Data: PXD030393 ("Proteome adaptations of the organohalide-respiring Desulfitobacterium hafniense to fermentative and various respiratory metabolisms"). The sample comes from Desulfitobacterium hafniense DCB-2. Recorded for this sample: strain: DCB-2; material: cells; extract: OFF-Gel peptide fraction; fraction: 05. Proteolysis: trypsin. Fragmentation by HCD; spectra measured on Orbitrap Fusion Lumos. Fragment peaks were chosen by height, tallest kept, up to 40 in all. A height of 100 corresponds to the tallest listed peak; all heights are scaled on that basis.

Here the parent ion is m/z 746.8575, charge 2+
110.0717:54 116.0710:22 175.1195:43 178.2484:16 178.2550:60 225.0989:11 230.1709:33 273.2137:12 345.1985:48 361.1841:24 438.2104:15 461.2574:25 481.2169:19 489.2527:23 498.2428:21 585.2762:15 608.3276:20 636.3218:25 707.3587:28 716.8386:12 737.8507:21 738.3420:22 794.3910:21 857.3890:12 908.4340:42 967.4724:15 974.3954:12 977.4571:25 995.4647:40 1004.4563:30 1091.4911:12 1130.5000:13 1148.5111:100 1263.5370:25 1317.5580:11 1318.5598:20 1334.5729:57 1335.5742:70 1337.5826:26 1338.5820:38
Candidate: (+229.16)-DGSFASNSHGER, very strong
Elemental formula: C58[13C]4H94N19[15N]O23; Monoisotopic mass: 1491.6905 Da; Error: +6.6 ppm; Intensity explained: 65%; Cleavages seen: 10 of 11; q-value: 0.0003; From protein: Transcriptional regulator, XRE family (Dhaf_0945, B8FYC1); Organism: Desulfitobacterium hafniense
Peak assignments: immonium H = 110.0717 | y(1)+ = 175.1195 | internal-SH = 225.0989 | tag ion = 230.1709 | b(1)+ = 345.1985 | y(3)+ = 361.1841 | a(3)+ = 461.2574 | y(4)-NH3+ = 481.2169 | b(3)+ = 489.2527 | y(4)+ = 498.2428 | y(5)+ = 585.2762 | a(4)+ = 608.3276 | b(4)+ = 636.3218 | b(5)+ = 707.3587 | parent-H2O++ = 737.8507 | parent-NH3++ = 738.3420 | b(6)+ = 794.3910 | y(8)+ = 857.3890 | b(7)+ = 908.4340 | a(8)+ = 967.4724 | b(8)-H2O+ = 977.4571 | b(8)+ = 995.4647 | y(9)+ = 1004.4563 | y(10)+ = 1091.4911 | y(11)-H2O+ = 1130.5000 | y(11)+ = 1148.5111